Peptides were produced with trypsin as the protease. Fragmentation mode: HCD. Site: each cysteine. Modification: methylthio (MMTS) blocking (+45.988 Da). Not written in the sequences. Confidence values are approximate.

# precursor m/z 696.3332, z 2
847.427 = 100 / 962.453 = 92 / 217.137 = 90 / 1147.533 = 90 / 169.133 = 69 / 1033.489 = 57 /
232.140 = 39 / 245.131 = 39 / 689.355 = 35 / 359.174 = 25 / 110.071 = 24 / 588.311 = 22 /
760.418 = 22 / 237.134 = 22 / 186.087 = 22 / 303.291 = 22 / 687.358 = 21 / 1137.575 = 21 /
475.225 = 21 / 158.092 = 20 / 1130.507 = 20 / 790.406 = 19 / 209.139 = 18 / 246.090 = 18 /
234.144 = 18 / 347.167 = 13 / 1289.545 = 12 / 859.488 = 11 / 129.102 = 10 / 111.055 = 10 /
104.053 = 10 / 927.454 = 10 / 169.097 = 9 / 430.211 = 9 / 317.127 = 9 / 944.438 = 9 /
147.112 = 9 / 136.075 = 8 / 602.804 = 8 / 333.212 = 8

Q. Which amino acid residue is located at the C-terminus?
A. Arginine (R)

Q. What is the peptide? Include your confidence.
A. LMNADGTTLQDGR
Estimated probability: 99%
Other possibilities: none in contention

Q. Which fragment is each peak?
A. 847.427 = y8, 962.453 = y9, 217.137 = a2, 1147.533 = y11, 1033.489 = y10, 232.140 = y2, 245.131 = b2, 689.355 = y6, 359.174 = b3, 588.311 = y5, 186.087 = int NA, 475.225 = y4, 158.092 = y1-17, 1130.507 = y11-17, 790.406 = y7, 246.090 = int MN, 347.167 = y3, 104.053 = immonium M, 430.211 = b4, 317.127 = int MNA, 944.438 = y9-18

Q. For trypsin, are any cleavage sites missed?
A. Missed sites: 0.

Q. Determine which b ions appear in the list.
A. b2, b3 and b4.